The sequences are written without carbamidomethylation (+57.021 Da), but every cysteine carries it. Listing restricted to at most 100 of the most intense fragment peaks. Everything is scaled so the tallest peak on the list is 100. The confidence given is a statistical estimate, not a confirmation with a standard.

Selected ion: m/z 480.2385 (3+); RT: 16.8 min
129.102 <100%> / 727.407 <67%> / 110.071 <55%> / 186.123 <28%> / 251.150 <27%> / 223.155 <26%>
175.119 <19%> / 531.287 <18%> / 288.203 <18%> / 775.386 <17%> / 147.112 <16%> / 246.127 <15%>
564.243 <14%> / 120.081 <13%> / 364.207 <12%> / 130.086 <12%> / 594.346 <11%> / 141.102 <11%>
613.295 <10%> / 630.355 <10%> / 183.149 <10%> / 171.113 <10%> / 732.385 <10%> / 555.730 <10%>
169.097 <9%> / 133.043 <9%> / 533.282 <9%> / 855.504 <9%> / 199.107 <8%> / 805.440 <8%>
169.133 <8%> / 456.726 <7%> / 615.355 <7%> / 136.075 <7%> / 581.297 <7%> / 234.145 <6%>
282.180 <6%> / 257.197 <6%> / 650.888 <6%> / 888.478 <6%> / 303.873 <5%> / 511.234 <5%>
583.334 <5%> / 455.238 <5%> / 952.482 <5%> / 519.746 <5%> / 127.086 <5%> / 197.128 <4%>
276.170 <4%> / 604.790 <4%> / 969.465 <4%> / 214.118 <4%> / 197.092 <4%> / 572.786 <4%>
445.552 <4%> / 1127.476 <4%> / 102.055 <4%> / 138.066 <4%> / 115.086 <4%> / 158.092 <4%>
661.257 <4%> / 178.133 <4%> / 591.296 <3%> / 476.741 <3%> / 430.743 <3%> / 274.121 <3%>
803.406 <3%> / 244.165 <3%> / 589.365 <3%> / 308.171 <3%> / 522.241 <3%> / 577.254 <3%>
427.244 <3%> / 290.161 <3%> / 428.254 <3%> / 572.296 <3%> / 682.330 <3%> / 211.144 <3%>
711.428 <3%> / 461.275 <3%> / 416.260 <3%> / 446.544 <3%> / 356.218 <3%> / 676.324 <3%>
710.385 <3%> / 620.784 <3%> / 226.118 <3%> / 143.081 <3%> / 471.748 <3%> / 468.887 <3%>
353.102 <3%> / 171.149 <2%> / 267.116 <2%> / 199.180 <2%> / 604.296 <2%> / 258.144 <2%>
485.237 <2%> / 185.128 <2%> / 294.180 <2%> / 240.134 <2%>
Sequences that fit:
  NVCLM(ox)TDKNLSK (confidence 90%)
Elemental formula: C58H103N17O21S2
Matched intensity: 28%
Cleavages seen: 8 of 11
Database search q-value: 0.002
Precursor neutral mass: 1437.694 Da
Order taken from the database: N1-V2, T6-D7, N9-L10
Assigned peaks: 129.102: y1-H2O | 130.086: y1-NH3 | 133.043: C(cam) immonium | 147.112: y1 | 186.123: a2 | 197.092: b2-NH3 | 214.118: b2 | 234.145: y2 | 461.275: y4 | 476.741: y8++ | 533.282: y9++ | 581.297: y10-CH4SO++ | 589.365: y5 | 604.296: y10-H2O++ | 604.790: y10-NH3++ | 613.295: y10++ | 805.440: y7 | 888.478: y8-CH4SO | 952.482: y8

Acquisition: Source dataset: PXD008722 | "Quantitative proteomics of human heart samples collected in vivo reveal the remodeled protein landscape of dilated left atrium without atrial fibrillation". The sample derives from Homo sapiens. Sample details: material: right atrium biopsy; clinical group: mitral valve regurgitation; fraction: 11. The sample was digested using trypsin. Fragmentation: HCD; instrument: Q Exactive.